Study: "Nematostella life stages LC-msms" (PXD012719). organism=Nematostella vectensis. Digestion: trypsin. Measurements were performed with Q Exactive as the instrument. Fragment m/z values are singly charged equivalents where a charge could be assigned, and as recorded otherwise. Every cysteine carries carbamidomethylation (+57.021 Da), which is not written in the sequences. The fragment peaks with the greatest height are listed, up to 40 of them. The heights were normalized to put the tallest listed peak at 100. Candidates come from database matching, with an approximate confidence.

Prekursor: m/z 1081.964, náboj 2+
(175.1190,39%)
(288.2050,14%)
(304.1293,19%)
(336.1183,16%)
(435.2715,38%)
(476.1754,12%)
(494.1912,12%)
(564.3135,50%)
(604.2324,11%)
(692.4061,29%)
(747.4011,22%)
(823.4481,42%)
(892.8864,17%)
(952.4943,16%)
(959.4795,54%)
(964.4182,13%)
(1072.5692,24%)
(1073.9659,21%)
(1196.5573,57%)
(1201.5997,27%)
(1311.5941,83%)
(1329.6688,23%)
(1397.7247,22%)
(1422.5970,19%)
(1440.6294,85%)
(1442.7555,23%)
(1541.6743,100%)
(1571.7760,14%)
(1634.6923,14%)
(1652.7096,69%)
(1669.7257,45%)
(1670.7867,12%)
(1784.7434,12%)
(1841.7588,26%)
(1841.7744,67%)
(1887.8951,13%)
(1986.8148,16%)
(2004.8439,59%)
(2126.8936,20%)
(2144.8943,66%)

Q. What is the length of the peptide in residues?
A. It has 18 residues.

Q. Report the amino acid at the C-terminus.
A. Arginine [R].

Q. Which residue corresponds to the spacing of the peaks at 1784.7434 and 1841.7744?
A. Gap 57.0310: glycine (G), residue mass 57.0215.

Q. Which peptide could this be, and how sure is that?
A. GTYGDQTEDDEEMKEFLR (confidence 99%)

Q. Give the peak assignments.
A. 175.1190 y1 | 288.2050 y2 | 304.1293 b3-H2O | 336.1183 internal YGD | 435.2715 y3 | 476.1754 b5-H2O | 494.1912 b5 | 564.3135 y4 | 604.2324 b6-H2O | 692.4061 y5 | 823.4481 y6 | 892.8864 y14(2+) | 952.4943 y7 | 1196.5573 y9 | 1311.5941 y10 | 1422.5970 y11-H2O | 1440.6294 y11 | 1541.6743 y12 | 1652.7096 y13-NH3 | 1669.7257 y13 | 1784.7434 y14 | 1841.7744 y15 | 1986.8148 y16-H2O | 2004.8439 y16